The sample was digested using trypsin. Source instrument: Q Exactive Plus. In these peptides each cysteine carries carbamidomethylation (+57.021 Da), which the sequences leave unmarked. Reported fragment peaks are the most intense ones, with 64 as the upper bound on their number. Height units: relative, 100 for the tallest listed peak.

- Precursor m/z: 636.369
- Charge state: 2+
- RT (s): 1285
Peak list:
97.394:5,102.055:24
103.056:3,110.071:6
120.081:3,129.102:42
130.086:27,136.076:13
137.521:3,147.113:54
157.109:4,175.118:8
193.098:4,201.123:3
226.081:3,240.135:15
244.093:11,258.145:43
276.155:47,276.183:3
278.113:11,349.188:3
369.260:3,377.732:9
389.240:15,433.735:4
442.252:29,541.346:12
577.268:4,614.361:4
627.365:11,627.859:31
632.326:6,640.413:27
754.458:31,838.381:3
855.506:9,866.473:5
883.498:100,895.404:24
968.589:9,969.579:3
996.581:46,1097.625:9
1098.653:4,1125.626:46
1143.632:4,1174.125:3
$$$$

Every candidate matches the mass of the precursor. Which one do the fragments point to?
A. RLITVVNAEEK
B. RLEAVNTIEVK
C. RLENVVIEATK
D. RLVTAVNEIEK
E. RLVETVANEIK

Answer: D
b and y ions with a match: 4 for A, 2 for B, 2 for C, 13 for D and 6 for E.

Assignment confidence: 99%
Peak assignments: immonium E 102.06, y1-18 129.10, y1-17 130.09, y1 147.11, int. VT 201.12, int. NE-18 226.08, int. NE 244.09, y2-18 258.15, y2 276.16, b3 369.26, b7^2+ 377.73, y3 389.24, b8^2+ 442.25, b5 541.35, p-18^2+ 627.37, p-17^2+ 627.86, y5 632.33, b6 640.41, b7 754.46, a8 855.51, b8-17 866.47, b8 883.50, a9 968.59, b9 996.58, y10-18 1097.63, b10 1125.63